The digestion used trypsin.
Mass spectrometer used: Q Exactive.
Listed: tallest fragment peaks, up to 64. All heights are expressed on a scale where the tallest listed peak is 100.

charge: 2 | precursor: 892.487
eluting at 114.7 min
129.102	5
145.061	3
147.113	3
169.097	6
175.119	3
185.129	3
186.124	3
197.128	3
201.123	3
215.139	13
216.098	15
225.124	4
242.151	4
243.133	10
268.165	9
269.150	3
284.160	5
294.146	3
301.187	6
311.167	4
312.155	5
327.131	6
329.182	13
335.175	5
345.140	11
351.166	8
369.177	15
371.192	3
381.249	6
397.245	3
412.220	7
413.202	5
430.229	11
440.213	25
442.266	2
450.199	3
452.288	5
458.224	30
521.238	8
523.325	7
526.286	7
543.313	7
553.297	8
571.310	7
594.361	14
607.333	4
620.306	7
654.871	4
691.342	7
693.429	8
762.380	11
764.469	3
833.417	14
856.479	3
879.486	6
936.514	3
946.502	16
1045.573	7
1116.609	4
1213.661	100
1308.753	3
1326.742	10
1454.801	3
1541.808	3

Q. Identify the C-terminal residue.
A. It is lysine (K).

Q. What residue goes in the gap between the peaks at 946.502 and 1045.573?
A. Gap of 99.071 observed, consistent with residue mass 99.068 for valine (V).

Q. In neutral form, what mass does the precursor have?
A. Multiplying (m/z − 1.00728) by 2 gives a neutral mass of 1782.959 Da.

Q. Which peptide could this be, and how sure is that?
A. ELSGALPAVLAAAVADGMK
P(correct): 0.99

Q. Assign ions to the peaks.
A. y1 at 147.113, y3 at 335.175, y4 at 450.199, y5 at 521.238, y6 at 620.306, y7 at 691.342, y8 at 762.380, y9 at 833.417, y10 at 946.502, y11 at 1045.573, y12 at 1116.609, y13 at 1213.661, y13^2+ at 607.333, y14 at 1326.742, y16 at 1454.801, b2 at 243.133, b5 at 458.224, b6 at 571.310, y1-H2O at 129.102, y14-H2O^2+ at 654.871, b2-H2O at 225.124, b3-H2O at 312.155, b4-H2O at 369.177, b5-H2O at 440.213, b6-H2O at 553.297, a2 at 215.139, a5 at 430.229, a6 at 543.313, internal SG at 145.061, internal PA at 169.097, internal AL at 185.129, internal LS at 201.123, internal SGA at 216.098, internal GAL at 242.151, internal PAV at 268.165, internal LSGA at 329.182, internal LPAV at 381.249, internal PAVLA at 452.288, internal PAVLAA at 523.325

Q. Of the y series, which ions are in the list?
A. y1, y3, y4, y5, y6, y7, y8, y9, y10, y11, y12, y13, y14 and y16.

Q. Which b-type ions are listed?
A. b2, b5 and b6.